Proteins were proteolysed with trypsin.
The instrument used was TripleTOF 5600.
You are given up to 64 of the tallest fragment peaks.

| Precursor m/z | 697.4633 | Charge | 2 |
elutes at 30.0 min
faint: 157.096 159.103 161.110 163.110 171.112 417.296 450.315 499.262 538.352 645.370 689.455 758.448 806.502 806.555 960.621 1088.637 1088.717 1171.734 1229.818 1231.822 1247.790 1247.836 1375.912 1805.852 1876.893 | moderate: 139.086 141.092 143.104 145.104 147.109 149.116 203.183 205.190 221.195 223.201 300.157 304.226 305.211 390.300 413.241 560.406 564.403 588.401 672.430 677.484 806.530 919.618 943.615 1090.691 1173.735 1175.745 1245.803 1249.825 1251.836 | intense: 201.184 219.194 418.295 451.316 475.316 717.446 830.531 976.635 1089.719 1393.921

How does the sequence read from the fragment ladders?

The precursor at m/z 697.4633, charge 2+, has a neutral mass of 1392.912 Da.

From the C-terminus, the y series, with water plus one proton (19.018) as its origin:
y1 451.316: +432.298 = K(+304.21)
y2 564.403: +113.087 = L/I
y3 677.484: +113.081 = L/I
y4 806.530: +129.046 = E
y5 919.618: +113.088 = L/I
y6 976.635: +57.017 = G
From the final y ion to the whole peptide (MH+): 417.28 = L/I with the terminal +304.21

b ions, from the N-terminus, starting at a proton (1.007):
b1 418.295: +417.288 = L/I with the terminal +304.21
b2 475.316: +57.021 = G
b3 588.401: +113.085 = L/I
b4 717.446: +129.045 = E
b5 830.531: +113.085 = L/I
b6 943.615: +113.084 = L/I
What remains between the final b ion and the whole peptide (MH+, less water)? 432.29 = K(+304.21)

The match is the peptide (+304.21)-IGIEIIK(+304.21). Its calculated mass is 1392.917 Da. These steps cannot tell L from I.

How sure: 99%
Assignments: [(1393.921, "precursor"), (418.295, "b1"), (451.316, "y1"), (976.635, "y6"), (717.446, "b4"), (830.531, "b5"), (475.316, "b2"), (943.615, "b6"), (305.211, "whole tag"), (588.401, "b3"), (564.403, "y2"), (677.484, "y3"), (390.300, "a1"), (806.530, "y4"), (560.406, "a3"), (413.241, "int. GIEI"), (919.618, "y5"), (300.157, "int. GIE"), (689.455, "a4")]